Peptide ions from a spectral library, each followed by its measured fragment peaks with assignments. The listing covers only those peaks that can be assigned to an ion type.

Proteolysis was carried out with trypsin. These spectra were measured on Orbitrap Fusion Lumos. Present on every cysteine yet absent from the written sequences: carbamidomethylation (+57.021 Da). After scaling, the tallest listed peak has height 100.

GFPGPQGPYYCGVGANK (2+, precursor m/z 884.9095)
147.110:12 (y1+)
155.081:23 (internal-PG)
177.102:11 (a2+)
198.123:7 (internal-PQ-CO)
226.118:41 (internal-PQ)
244.129:14 (y2-NH3+)
261.155:26 (y2+)
283.140:13 (internal-GPQ)
332.193:7 (y3+)
380.193:24 (internal-PGPQ)
389.213:37 (y4+)
437.213:11 (internal-PGPQG)
456.227:7 (b5+)
488.282:8 (y5+)
545.302:30 (y6+)
641.234:10 (internal-PYYCG)
688.300:10 (y7-NH3+)
697.319:15 (y13-NH3++)
705.334:31 (y7+)
782.857:21 (y15++)
868.387:42 (y8+)
1031.462:13 (y9+)
1128.508:64 (y10+)
1185.528:100 (y11+)
1296.560:14 (y12-NH3+)
1410.643:43 (y13+)
1467.664:21 (y14+)
Assignment confidence: 0.99